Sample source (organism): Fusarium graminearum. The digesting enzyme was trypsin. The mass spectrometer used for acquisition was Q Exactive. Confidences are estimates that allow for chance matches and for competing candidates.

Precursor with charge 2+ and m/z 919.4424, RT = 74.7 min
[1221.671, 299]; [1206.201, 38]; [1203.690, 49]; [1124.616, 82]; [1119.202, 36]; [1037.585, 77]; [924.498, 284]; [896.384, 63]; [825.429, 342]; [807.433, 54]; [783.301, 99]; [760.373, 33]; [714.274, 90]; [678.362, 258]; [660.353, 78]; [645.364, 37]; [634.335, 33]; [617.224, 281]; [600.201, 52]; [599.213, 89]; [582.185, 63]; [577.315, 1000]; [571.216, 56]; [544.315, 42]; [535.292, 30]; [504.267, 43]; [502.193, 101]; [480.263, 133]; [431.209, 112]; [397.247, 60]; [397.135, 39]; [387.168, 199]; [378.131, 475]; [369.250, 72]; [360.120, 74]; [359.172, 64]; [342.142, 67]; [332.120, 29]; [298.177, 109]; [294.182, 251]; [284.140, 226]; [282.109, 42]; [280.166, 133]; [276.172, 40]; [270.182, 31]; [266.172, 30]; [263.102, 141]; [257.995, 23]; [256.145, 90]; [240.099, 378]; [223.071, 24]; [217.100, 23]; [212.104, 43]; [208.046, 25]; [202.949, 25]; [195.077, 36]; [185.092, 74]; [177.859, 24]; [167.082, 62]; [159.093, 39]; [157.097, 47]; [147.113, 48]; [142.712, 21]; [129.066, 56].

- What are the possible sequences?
  #1 [Gln->pyro-Glu]-QQFDDPSLVFTPWFK 0.99

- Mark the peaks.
  y1 (147.113), int PS-CO (157.097), imm W (159.093), int PS-H2O (167.082), int PS (185.092), a2 (212.104), b2-NH3 (223.071), b2 (240.099), int PW-CO (256.145), int FD (263.102), y2-H2O (276.172), int PSL-H2O (280.166), int PW (284.140), y2 (294.182), int PSL (298.177), a3 (359.172), int FDD (378.131), b3 (387.168), int PSLV (397.247), int PWF (431.209), y3 (480.263), b4 (502.193), int PSLVF (544.315), y4 (577.315), b5-H2O (599.213), b5-NH3 (600.201), b5 (617.224), int PSLVFT (645.364), y5-H2O (660.353), y5 (678.362), b6 (714.274), b7-H2O (783.301), y6 (825.429), b8-H2O (896.384), y7 (924.498), y8 (1037.585), y9 (1124.616), y10 (1221.671)

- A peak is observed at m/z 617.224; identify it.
  mz=617.224; ion=b5; description=the first 5 residues (QQFDD), charge 1+